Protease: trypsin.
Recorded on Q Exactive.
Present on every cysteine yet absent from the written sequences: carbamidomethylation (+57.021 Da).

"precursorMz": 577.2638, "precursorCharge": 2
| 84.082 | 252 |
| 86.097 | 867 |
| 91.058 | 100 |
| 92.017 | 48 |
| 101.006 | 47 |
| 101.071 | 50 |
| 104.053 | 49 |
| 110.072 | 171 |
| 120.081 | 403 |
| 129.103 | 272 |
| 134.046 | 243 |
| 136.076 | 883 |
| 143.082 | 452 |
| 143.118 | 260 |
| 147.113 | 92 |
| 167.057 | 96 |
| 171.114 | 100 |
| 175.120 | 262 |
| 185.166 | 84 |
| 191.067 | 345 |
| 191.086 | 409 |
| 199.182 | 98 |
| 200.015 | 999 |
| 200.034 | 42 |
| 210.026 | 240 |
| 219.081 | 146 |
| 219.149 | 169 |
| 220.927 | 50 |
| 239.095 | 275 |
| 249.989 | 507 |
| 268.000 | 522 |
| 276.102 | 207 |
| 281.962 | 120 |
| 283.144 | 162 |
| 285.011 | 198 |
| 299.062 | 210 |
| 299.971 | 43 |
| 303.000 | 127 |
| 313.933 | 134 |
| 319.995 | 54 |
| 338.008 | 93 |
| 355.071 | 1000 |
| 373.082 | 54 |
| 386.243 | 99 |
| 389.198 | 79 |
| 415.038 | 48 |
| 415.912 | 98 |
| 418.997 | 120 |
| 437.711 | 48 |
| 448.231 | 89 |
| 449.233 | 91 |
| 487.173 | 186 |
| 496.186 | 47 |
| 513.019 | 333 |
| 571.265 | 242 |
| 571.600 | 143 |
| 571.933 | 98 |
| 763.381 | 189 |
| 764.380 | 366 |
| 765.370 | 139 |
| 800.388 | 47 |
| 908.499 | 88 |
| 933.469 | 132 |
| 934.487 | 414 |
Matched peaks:
134.046 → y1 +D
191.067 → y2 +G
800.388 → b6
283.144 → a2
84.082 → immonium K-17
120.081 → immonium F
136.076 → immonium Y
Proposed peptide: YFKFDVYGD - 90%
Theoretical neutral mass: 1152.5128 Da; Precursor mass error: +0.2 ppm; Share of listed intensity explained: 17%; Cleavages seen: 3 of 8; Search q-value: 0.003; Observed mass: 1152.513 Da; Residues whose order the peaks leave open: Y1-V6